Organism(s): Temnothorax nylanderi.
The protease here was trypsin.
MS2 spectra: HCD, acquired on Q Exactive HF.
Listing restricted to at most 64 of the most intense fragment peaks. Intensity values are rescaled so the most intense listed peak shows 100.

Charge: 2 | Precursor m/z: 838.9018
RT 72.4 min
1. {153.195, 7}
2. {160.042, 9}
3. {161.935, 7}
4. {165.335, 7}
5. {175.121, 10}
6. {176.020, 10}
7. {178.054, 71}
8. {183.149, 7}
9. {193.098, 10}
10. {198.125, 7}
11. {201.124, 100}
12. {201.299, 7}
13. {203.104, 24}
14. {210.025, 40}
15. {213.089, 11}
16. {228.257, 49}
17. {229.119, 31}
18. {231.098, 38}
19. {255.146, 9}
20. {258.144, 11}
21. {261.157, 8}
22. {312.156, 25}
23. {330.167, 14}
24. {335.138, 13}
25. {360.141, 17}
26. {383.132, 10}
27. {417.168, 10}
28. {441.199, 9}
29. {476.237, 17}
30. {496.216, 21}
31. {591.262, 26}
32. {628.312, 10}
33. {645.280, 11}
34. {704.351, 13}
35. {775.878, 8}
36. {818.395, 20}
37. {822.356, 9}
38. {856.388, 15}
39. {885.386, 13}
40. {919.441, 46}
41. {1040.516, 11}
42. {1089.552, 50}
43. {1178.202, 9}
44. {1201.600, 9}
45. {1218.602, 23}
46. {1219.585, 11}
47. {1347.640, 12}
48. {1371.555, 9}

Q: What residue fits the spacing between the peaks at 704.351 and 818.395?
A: The residue mass of asparagine (N) is 114.043, which matches the gap of 114.044.

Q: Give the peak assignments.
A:
- 201.12: a2
- 203.10: int(TE-CO)
- 213.09: int(TE-H2O)
- 229.12: b2
- 231.10: int(TE)
- 258.14: y2-H2O
- 312.16: b3-H2O
- 330.17: b3
- 360.14: int(TEE)
- 441.20: b4-H2O
- 476.24: y4
- 591.26: y5
- 645.28: b6
- 704.35: y6
- 818.40: y7
- 919.44: y8
- 1089.55: y10
- 1218.60: y11
- 1347.64: y12

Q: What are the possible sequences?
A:
- DITEEGLTNIDEAEK | firm, 99%

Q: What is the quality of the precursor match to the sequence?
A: Expected m/z 838.8967; deviation +6.1 ppm.

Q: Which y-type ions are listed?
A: y4, y5, y6, y7, y8, y10, y11 and y12.

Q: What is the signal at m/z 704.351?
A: m/z 704.351 = y6; the last 6 residues (IDEAEK), charge 1+.